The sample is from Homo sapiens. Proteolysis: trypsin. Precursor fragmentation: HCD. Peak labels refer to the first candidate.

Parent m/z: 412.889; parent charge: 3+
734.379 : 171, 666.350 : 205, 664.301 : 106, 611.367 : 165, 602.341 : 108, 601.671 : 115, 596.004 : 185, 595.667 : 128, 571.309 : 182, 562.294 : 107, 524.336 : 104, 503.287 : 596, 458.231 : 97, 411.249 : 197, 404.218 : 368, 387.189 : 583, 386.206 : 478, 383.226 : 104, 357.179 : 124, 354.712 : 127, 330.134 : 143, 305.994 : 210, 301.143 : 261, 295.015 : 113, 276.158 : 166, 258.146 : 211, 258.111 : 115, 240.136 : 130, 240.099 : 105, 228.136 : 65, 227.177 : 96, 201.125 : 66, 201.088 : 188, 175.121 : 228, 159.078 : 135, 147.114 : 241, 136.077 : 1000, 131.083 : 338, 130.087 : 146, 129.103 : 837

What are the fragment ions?
147.114 → y1+
276.158 → y2+
404.218 → y3+
503.287 → y4+
666.350 → y5+
562.294 → y9++
571.309 → b5+
734.379 → b6+
129.103 → y1-H2O+
130.087 → y1-NH3+
258.146 → y2-H2O+
386.206 → y3-H2O+
387.189 → y3-NH3+
201.088 → internal AE
228.136 → internal VQ
258.111 → internal QQ(+0.98)
330.134 → internal AEE
357.179 → internal VQQ(+0.98)
458.231 → internal KAEE
136.077 → immonium Y

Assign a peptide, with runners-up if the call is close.
LKAEEYVQQ(+0.98)K
Probability: 98%